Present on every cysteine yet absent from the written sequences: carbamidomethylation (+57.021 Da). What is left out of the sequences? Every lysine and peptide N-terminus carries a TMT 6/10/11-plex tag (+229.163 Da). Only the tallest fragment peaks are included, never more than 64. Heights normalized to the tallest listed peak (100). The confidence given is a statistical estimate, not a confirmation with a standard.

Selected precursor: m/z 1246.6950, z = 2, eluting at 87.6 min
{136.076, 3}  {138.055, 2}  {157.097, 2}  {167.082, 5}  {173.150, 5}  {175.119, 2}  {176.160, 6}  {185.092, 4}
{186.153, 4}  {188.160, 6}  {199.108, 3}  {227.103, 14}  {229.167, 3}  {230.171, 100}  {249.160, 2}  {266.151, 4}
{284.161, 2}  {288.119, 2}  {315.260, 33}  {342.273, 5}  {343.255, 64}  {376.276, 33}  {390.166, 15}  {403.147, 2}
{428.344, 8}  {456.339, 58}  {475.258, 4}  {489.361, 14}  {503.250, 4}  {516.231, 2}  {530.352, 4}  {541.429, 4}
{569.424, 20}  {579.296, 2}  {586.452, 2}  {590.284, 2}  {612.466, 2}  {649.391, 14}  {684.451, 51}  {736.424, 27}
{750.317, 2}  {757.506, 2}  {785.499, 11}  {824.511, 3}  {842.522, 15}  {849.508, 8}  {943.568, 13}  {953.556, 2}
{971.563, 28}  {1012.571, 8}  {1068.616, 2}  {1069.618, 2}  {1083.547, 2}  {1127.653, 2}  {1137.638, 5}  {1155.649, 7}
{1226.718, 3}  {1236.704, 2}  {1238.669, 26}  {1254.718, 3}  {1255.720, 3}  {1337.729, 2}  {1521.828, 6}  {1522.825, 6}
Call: ILIDTGEPSVPEYISCLK (very high, 99%)
Chemical formula: C107[13C]8H188N22[15N]2O34S; Theoretical neutral mass: 2491.3650 Da; Taxon: Mus musculus; Precursor neutral mass: 2491.375 Da; Order taken from the database: P11-E12
Annotated peaks:
immonium Y 136.076
internal PS-CO 157.097
internal PS-H2O 167.082
internal PS 185.092
internal EP-CO 199.108
internal EP 227.103
intact tag 230.171
internal PSV-H2O 266.151
internal PSV 284.161
internal TGE 288.119
a1 315.260
b1 343.255
y1 376.276
internal PEY 390.166
internal DTGE 403.147
a2 428.344
b2 456.339
y2 489.361
internal PEYI 503.250
a3 541.429
b3 569.424
internal PEYIS 590.284
y3 649.391
b4 684.451
y4 736.424
internal PEYISC 750.317
a5 757.506
b5 785.499
b6-H2O 824.511
b6 842.522
y5 849.508
a7 943.568
b7-H2O 953.556
b7 971.563
y6 1012.571
b8 1068.616
b8 13C 1069.618
a9 1127.653
b9-H2O 1137.638
b9 1155.649
a10 1226.718
b10-H2O 1236.704
y8 1238.669
b10 1254.718
b10 13C 1255.720
y9 1337.729
y11 1521.828
y11 13C 1522.825

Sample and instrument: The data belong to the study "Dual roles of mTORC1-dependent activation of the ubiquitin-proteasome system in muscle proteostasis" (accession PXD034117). The sample was taken from Mus musculus. Recorded for this sample: material: skeletal muscle. The peptides result from digestion with trypsin. Instrument = Q Exactive HF.